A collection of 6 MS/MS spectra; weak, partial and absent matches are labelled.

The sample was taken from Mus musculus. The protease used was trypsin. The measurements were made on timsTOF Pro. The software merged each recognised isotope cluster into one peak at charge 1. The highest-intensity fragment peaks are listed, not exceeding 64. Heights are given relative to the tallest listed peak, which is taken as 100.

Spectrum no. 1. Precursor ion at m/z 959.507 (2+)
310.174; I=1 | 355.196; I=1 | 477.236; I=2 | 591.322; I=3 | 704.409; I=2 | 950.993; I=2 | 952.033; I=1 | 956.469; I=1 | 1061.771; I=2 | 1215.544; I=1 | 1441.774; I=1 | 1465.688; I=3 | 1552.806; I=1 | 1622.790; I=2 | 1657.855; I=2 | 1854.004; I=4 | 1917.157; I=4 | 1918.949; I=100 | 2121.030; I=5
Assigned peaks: b(4)+ = 477.236 | precursor-NH3++ = 950.993 | y(12)+ = 1441.774 | y(13)-H2O+ = 1552.806 | y(14)+ = 1657.855
Putative peptide: IFSELNSTEM(ox)HLIIVR
Reliability: 0.60
Not ruled out: none of these - 0.40
Observed mass: 1916.999 Da

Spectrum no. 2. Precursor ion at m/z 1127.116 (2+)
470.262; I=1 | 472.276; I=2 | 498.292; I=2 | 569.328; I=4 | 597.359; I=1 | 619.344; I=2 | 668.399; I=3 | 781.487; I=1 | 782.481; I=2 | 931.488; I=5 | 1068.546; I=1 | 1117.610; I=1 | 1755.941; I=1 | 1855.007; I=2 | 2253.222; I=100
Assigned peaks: y(4)+ = 472.276 | b(5)+ = 498.292 | b(6)+ = 569.328 | y(5)+ = 619.344 | b(7)+ = 668.399 | b(8)+ = 781.487 | y(8)+ = 931.488 | y(9)+ = 1068.546 | y(16)+ = 1755.941 | y(17)+ = 1855.007 | precursor+ = 2253.222
Putative peptide: VLADVAVIFSGLHPTNFPVEK
Reliability: 0.90
Mods: none
Intensity explained: 96%
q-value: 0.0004
Observed mass: 2252.217 Da
Stretches of unproven order: V1-D4, F9-L12, P14-N16, P18-K21

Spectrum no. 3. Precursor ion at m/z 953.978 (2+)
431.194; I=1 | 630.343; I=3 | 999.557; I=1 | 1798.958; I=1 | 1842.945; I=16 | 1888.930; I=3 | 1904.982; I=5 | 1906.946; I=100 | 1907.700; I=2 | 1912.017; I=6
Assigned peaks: b(4)-H2O+ = 431.194 | y(6)+ = 630.343 | y(9)+ = 999.557 | precursor+ = 1906.946
Putative peptide: TM(ox)SLWSWVNRPGELSK
Reliability: 0.60
Not ruled out: none of these - 0.40
Observed mass: 1905.941 Da

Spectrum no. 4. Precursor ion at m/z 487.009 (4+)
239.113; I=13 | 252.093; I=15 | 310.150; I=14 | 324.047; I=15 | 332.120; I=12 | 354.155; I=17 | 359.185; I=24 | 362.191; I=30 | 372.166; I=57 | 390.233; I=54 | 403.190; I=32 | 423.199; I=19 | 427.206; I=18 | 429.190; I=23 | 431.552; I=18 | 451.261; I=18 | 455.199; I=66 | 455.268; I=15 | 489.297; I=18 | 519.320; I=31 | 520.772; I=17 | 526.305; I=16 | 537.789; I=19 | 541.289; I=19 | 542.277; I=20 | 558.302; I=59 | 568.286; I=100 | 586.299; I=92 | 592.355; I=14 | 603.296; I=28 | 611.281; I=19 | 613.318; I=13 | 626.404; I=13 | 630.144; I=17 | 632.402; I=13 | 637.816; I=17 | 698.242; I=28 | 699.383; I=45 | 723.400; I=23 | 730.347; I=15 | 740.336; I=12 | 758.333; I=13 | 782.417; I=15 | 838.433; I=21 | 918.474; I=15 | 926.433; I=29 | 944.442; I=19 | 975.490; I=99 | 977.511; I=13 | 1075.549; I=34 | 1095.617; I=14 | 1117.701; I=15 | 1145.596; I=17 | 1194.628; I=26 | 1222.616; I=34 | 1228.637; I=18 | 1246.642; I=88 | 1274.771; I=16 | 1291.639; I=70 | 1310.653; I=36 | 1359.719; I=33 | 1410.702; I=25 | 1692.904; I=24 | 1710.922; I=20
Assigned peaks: internal HT = 239.113 | internal AHT = 310.150 | b(3)-H2O+ = 354.155 | b(3)+ = 372.166 | y(4)+ = 390.233 | internal AVHD = 423.199 | b(4)-H2O+ = 455.199 | y(5)+ = 489.297 | y(10)++ = 537.789 | a(5)+ = 558.302 | b(5)-H2O+ = 568.286 | b(5)+ = 586.299 | b(6)+ = 699.383 | y(7)+ = 723.400 | b(7)-H2O+ = 782.417 | y(8)+ = 838.433 | y(9)+ = 975.490 | y(11)+ = 1145.596 | a(11)+ = 1194.628 | b(11)+ = 1222.616 | y(12)-H2O+ = 1228.637 | y(12)+ = 1246.642 | b(12)-H2O+ = 1291.639 | y(13)+ = 1359.719 | y(16)-H2O+ = 1692.904 | y(16)+ = 1710.922
Putative peptide: YAHTLITAVHDSFVSVGK
Reliability: 0.99
Mods: none
Intensity explained: 59%
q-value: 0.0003
Observed mass: 1944.007 Da
Stretches of unproven order: Y1-A2, T4-L5, S12-F13, S15-K18

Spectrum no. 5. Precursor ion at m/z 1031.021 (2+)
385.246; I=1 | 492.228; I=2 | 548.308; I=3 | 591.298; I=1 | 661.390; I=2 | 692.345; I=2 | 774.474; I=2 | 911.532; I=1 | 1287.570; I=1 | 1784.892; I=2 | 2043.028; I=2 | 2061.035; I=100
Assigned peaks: b(5)+ = 548.308 | b(6)+ = 661.390 | y(16)+ = 1784.892 | precursor+ = 2061.035
Putative peptide: YLGTLLRHC(cam)VMVEAAGDR
Reliability: 0.60
Not ruled out: none of these - 0.40
Observed mass: 2060.027 Da

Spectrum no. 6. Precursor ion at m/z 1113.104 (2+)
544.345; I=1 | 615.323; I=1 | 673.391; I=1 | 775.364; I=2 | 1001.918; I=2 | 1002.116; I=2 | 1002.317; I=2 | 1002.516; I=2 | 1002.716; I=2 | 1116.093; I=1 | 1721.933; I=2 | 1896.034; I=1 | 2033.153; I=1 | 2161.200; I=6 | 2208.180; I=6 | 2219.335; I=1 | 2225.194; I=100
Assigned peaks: y(5)+ = 544.345 | y(6)+ = 673.391 | b(7)+ = 775.364 | y(17)+ = 1896.034 | precursor+ = 2225.194
Putative peptide: ESIQM(ox)AVGPFLHILEGNLLK
Reliability: 0.60
Not ruled out: none of these - 0.40
Observed mass: 2224.193 Da